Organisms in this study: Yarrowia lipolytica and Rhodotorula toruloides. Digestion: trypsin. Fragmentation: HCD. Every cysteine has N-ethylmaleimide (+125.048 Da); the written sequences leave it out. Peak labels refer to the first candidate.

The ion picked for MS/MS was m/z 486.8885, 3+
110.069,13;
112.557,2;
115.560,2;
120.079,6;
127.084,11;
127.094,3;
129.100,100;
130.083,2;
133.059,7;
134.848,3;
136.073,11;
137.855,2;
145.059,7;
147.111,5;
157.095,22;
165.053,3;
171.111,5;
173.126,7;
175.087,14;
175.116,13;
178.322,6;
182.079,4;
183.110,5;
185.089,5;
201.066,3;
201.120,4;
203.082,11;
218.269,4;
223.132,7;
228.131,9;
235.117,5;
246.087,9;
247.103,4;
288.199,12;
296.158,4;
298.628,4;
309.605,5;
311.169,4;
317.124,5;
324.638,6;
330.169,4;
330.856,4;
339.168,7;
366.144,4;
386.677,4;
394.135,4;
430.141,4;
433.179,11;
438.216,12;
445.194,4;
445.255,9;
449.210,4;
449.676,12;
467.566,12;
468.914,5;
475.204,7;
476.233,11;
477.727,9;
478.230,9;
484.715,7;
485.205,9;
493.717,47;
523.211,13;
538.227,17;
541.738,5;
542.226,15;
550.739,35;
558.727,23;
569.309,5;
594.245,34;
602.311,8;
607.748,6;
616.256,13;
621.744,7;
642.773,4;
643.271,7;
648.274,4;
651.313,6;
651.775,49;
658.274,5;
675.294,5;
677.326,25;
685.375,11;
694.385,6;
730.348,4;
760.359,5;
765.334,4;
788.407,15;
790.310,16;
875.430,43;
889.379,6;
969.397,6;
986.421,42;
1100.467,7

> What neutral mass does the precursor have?
1457.644 Da, found by subtracting 1.00728 from the m/z and multiplying the difference by 3.

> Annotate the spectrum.
m/z 133.059: y1 +N
m/z 247.103: y3 +GG
m/z 538.227: y6 +PHG
m/z 675.294: y7 +H
m/z 790.310: y8 +D
m/z 889.379: y9 +V
m/z 445.194: y9^2
m/z 986.421: y10 +P
m/z 493.717: y10^2
m/z 1100.467: y11 +N
m/z 550.739: y11^2
m/z 616.256: y12^2 +M
m/z 651.775: y13^2 +A
m/z 157.095: b2 +GV
m/z 228.131: b3 +A
m/z 969.397: y10-17
m/z 484.715: y10-18^2
m/z 485.205: y10-17^2
m/z 541.738: y11-18^2
m/z 542.226: y11-17^2
m/z 607.748: y12-17^2
m/z 642.773: y13-18^2
m/z 643.271: y13-17^2
m/z 651.313: b7-18
m/z 129.100: a2
m/z 171.111: internal VA
m/z 175.087: internal AM-28
m/z 203.082: internal AM
m/z 235.117: internal HP
m/z 246.087: internal MN
m/z 311.169: internal NPV
m/z 317.124: internal AMN
m/z 449.210: internal PVDH
m/z 110.069: imm H

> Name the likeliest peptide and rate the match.
GVAMNPVDHPHGGGN - confident

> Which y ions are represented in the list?
y1, y3, y6, y7, y8, y9, y10, y11, y12 and y13.

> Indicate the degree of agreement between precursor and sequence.
Taking 486.8896 as the calculated m/z, the error equals -2.3 ppm.